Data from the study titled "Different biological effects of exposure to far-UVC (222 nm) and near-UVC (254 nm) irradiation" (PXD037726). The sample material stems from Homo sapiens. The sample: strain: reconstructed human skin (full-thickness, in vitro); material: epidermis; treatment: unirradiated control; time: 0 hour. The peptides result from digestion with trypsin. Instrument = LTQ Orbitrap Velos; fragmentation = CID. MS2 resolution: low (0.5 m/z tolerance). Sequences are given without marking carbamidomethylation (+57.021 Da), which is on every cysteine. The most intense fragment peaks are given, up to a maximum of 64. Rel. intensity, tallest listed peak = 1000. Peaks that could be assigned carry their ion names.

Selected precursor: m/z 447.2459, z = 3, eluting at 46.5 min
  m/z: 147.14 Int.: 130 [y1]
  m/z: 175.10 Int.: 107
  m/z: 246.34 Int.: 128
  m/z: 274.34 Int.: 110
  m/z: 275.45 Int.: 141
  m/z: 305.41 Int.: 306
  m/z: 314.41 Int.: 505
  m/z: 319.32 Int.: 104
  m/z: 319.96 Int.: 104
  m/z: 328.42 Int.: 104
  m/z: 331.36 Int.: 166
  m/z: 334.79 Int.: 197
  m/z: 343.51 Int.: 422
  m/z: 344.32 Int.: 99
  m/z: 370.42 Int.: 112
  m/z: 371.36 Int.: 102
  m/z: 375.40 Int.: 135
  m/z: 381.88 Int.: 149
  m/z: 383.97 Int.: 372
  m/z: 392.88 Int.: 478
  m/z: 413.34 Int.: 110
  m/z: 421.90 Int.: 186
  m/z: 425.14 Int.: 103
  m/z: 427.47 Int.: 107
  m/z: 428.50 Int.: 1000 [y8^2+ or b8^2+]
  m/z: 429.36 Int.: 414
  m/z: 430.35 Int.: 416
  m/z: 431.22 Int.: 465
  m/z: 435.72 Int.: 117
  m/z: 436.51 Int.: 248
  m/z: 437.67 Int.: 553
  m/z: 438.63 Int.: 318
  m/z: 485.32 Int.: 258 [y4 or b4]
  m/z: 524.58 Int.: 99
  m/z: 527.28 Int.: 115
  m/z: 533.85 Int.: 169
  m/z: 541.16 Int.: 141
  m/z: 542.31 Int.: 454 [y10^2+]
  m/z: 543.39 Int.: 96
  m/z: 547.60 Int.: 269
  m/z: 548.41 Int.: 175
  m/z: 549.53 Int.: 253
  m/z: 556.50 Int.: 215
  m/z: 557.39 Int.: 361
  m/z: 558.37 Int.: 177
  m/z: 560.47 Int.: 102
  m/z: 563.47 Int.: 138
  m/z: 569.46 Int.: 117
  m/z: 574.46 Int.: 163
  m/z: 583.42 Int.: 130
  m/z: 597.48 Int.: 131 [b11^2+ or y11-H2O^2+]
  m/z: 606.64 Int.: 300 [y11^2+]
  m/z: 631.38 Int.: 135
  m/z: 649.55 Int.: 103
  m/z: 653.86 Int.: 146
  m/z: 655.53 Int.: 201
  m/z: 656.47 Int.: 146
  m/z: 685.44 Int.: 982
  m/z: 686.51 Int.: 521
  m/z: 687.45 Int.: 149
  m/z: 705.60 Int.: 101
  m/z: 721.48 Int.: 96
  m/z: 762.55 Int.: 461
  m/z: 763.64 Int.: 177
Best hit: KQEVDSAPQLPK (about even, 55%)
Neutral mass: 1338.716 Da